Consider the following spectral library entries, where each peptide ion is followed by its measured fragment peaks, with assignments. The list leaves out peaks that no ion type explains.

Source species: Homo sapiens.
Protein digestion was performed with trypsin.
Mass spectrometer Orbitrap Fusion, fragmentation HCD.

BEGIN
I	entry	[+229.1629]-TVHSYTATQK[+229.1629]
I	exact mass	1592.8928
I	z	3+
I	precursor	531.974
mz Int. assignment
110.071 44 Imm-H
136.076 24 Imm-Y
230.170 59 cleaved tag
284.176 86 b3²⁺
318.686 52 b4-H2O²⁺
327.692 81 b4²⁺
331.218 15 b1
376.275 73 y1
400.218 23 b5-H2O²⁺
409.224 16 b5²⁺
430.286 63 b2
450.742 87 b6-H2O²⁺
459.748 22 b6²⁺
486.261 14 b7-H2O²⁺
487.309 14 y2-NH3
495.267 16 b7²⁺
504.334 69 y2
525.969 17 p-H2O³⁺
526.304 21 p-H2O³⁺ isotope
536.785 15 b8-H2O²⁺
539.352 7 a3
567.345 46 b3
587.375 7 y3-H2O
605.382 100 y3
636.366 10 b4-H2O
654.377 38 b4
658.409 11 y4-H2O
676.419 75 y4
759.458 10 y5-H2O
777.467 66 y5
817.440 8 b5
918.491 8 b6
940.523 14 y6
1027.560 10 y7
END
Confidence: 99%

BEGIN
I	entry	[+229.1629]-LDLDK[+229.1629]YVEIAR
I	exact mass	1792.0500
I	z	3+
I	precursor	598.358
mz Int. assignment
136.076 16 Imm-Y
158.092 9 y1-NH3
175.119 59 y1
229.130 11 y2-NH3
230.170 41 cleaved tag
315.259 7 a1
343.254 13 b1
359.240 25 y3
458.281 40 b2
488.284 7 y4
522.329 25 b5²⁺
554.340 65 y7²⁺
587.350 6 y5
592.356 7 p-H2O³⁺
592.690 8 p-H2O³⁺ isotope
603.860 29 b6²⁺
611.854 7 y8²⁺
653.395 33 b7²⁺
668.395 49 y9²⁺
686.393 49 b4
717.917 100 b8²⁺
725.909 19 y10²⁺
774.459 32 b9²⁺
809.974 33 b10²⁺
END
Confidence: 99%